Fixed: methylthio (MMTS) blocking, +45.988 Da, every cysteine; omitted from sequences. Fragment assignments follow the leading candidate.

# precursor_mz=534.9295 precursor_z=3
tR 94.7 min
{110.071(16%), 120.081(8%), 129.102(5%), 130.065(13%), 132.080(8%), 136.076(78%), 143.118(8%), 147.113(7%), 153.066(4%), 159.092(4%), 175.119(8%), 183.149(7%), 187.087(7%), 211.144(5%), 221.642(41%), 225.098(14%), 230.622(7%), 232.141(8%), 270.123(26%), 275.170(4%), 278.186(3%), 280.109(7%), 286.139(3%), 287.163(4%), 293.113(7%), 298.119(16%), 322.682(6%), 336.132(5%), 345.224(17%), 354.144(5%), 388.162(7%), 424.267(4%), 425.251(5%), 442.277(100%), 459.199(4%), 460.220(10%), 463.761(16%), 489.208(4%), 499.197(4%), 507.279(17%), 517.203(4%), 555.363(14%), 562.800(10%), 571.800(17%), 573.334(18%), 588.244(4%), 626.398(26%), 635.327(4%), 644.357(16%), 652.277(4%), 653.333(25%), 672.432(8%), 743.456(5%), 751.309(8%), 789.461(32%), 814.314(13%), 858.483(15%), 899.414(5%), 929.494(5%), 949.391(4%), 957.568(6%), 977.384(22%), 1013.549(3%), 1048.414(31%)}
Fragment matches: 442.28 y4, 136.08 imm. Y, 221.64 y4++, 789.46 y7, 1048.41 b8, 626.40 y6, 270.12 a2, 653.33 y11++, 977.38 b7, 507.28 y9++, 345.22 y3, 571.80 y10++, 463.76 y8++, 110.07 imm. H, 298.12 b2, 555.36 y5, 225.10 internal-SH, 814.31 b6, 562.80 y10-H2O++, 175.12 y1, 232.14 y2, 293.11 internal-YE, 280.11 b2-H2O, 388.16 internal-SHY, 183.15 internal-LP-CO, 425.25 y4-NH3, 336.13 internal-ESH-H2O, 354.14 internal-ESH, 211.14 internal-LP, 517.20 internal-YESH, 159.09 imm. W, 459.20 internal-SHYA, 424.27 y4-H2O, 278.19 y5++, 1013.55 y9
Assignment: [-17.0265]-QWYESHYALPLGR
Estimated probability: 99%
Chemical formula: C76H103N19O20 | Matched intensity: 75% | Measured neutral mass: 1601.767 Da | Order not fixed by the main ion series: Q1-W2

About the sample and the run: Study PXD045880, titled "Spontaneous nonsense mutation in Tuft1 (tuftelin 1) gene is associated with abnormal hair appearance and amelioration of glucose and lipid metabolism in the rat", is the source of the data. Source species: Rattus norvegicus. Sample conditions: strain: BXH6 recombinant inbred; material: liver; genotype: Tuft1 nonsense mutant. The protein sample was treated with trypsin for digestion. Precursors were fragmented using HCD; instrument: Orbitrap Exploris 480.